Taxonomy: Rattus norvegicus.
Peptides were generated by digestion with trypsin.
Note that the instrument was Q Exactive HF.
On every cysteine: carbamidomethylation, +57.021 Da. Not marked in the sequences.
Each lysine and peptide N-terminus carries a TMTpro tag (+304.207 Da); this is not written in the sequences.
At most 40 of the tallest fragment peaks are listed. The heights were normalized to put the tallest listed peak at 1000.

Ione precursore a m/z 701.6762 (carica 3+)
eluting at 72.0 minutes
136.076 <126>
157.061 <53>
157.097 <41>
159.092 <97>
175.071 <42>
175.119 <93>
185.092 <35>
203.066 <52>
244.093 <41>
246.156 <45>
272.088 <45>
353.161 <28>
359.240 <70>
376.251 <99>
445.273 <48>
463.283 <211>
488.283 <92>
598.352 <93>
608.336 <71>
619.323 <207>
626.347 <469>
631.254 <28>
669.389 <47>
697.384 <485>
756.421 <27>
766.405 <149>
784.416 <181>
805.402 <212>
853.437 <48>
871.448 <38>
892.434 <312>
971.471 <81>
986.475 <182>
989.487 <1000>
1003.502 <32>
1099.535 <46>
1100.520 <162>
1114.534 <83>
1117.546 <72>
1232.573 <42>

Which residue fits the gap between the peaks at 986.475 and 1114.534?
The gap comes to 128.059. The residue that fits is glutamine (Q), residue mass 128.059.

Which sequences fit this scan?
ASYASSDQPSWMELAR (high, 99%)

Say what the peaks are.
136.076 = imm. Y; 157.061 = internal SS-18; 157.097 = internal PS-28; 159.092 = imm. W; 175.071 = internal SS; 175.119 = y1; 185.092 = internal PS; 203.066 = internal SD; 244.093 = internal DQ; 246.156 = y2; 359.240 = y3; 376.251 = b1; 445.273 = b2-18; 463.283 = b2; 488.283 = y4; 598.352 = a3; 608.336 = b3-18; 619.323 = y5; 626.347 = b3; 631.254 = internal PSWME; 669.389 = a4; 697.384 = b4; 756.421 = a5; 766.405 = b5-18; 784.416 = b5; 805.402 = y6; 853.437 = b6-18; 871.448 = b6; 892.434 = y7; 971.471 = y8-18; 986.475 = b7; 989.487 = y8; 1099.535 = y9-18; 1100.520 = y9-17; 1114.534 = b8; 1117.546 = y9; 1232.573 = y10

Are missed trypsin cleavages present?
No site was missed.

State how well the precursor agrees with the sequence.
Theory gives m/z 701.6761; the error is then +0.2 ppm.

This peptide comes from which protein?
CRACD like (Cracdl, A0A8I6AQQ3), residues 1131 to 1146 (shared; other genes: 1).